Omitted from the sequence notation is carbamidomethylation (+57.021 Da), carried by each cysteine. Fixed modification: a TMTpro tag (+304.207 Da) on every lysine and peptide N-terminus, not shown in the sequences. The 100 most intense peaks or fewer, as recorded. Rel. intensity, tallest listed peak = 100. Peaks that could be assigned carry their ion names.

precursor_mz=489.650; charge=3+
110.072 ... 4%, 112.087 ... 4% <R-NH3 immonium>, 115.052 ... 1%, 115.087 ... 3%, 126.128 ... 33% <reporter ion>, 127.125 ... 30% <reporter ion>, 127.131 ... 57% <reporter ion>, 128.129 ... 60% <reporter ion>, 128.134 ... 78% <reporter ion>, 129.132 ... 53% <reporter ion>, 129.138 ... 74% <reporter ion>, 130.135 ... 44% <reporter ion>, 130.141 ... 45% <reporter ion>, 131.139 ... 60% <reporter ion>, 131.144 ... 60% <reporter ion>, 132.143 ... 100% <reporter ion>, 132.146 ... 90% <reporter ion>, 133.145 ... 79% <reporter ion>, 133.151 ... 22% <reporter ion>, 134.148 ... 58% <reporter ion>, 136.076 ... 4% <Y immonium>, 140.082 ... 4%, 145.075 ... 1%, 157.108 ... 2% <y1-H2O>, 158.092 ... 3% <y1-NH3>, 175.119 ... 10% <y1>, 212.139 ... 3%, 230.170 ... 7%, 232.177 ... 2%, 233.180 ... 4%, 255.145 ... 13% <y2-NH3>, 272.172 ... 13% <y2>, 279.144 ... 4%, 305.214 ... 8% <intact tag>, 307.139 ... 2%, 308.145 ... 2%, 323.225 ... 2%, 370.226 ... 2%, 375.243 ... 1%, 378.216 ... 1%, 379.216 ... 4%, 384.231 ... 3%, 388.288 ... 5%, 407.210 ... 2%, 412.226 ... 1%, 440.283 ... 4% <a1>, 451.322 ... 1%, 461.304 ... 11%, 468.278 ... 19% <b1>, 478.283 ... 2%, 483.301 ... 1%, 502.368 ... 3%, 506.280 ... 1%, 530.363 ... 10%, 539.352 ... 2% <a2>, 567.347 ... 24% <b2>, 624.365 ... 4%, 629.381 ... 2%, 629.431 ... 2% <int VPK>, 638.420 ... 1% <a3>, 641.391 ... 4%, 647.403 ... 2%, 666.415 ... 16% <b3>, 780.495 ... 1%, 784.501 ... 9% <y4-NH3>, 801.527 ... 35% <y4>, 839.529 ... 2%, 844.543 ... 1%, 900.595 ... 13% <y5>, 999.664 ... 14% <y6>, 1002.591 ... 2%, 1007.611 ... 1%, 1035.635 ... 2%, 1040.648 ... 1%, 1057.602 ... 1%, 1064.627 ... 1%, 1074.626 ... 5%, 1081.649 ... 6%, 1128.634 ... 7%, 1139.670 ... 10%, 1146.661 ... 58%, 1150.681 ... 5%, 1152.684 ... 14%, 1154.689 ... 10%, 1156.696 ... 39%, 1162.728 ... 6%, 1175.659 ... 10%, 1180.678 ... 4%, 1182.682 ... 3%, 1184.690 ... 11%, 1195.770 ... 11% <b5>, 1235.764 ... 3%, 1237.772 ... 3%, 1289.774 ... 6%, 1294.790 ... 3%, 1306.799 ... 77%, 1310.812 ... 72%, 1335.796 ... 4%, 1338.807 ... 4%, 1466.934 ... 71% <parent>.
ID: YVVPKPR
Confidence: secure
Modified residues: only the fixed ones; Elemental formula: C57[13C]14H117N13[15N]4O15; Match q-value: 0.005; Taxon: Python bivittatus; Neutral mass: 1465.928 Da

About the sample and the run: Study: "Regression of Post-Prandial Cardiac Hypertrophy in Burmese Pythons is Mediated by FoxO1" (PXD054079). Biological source: Python bivittatus. Sample conditions: material: heart ventricle tissue; mixed: pooled feeding timepoints (TMT multiplex). Enzyme used for proteolysis: trypsin. Source instrument: Q Exactive HF-X. Fragments with a clear isotope pattern were recalculated as singly charged ions.